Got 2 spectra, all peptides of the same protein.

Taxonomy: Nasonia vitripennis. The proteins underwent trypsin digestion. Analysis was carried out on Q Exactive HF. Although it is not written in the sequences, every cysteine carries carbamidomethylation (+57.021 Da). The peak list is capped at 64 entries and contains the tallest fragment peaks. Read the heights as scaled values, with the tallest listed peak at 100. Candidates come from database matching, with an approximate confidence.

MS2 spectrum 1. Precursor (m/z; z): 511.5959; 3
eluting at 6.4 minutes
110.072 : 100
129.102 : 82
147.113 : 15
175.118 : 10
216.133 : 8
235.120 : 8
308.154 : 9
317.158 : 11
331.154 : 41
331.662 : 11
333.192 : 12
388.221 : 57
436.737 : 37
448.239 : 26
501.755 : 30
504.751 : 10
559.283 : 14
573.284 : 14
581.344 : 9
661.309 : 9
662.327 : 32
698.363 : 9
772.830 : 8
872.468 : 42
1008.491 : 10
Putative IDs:
* HKEHEPLHHPGSK: 99%
Marked peaks: {"H immonium": 110.072, "y1-H2O": 129.102, "y1": 147.113, "y2-H2O": 216.133, "b5 2+": 331.154, "y4": 388.221, "y8 2+": 436.737, "b8 2+": 504.751, "b9 2+": 573.284, "b5": 661.309, "y6": 662.327, "y12 2+": 698.363, "y8": 872.468, "b8": 1008.491}

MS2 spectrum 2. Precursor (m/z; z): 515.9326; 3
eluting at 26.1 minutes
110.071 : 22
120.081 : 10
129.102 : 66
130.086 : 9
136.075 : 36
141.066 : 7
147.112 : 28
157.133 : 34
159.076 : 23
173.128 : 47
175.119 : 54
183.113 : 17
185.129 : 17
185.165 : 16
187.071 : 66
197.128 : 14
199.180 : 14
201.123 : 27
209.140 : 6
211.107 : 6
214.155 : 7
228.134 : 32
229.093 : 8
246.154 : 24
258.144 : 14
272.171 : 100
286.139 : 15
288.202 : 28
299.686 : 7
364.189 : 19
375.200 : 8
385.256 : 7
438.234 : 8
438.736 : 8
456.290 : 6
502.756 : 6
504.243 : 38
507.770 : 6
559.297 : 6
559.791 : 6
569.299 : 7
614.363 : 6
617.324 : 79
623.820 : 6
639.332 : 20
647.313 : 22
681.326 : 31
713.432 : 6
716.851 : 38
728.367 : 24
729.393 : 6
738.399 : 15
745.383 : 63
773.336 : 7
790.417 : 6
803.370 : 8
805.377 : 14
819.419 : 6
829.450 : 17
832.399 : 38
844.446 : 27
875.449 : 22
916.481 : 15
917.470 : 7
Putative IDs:
* IADELEHVNHNVR: 99%
Marked peaks: {"H immonium": 110.071, "a2": 157.133, "y1": 175.119, "b2": 185.129, "y7 2+": 438.234, "y7 2+ iso1": 438.736, "y8 2+": 502.756, "y9 2+": 559.297, "y10 2+": 623.820, "y5": 639.332, "y11 2+": 681.326, "y12 2+": 716.851, "y6": 738.399, "y7": 875.449}

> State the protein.
EF-hand domain-containing protein (100115765, A0A7M7ITB2).

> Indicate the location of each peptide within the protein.
IADELEHVNHNVR (83-95), HKEHEPLHHPGSK (206-218).

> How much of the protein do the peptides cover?
The peptides include 26 of the 576 residues of the protein (5%).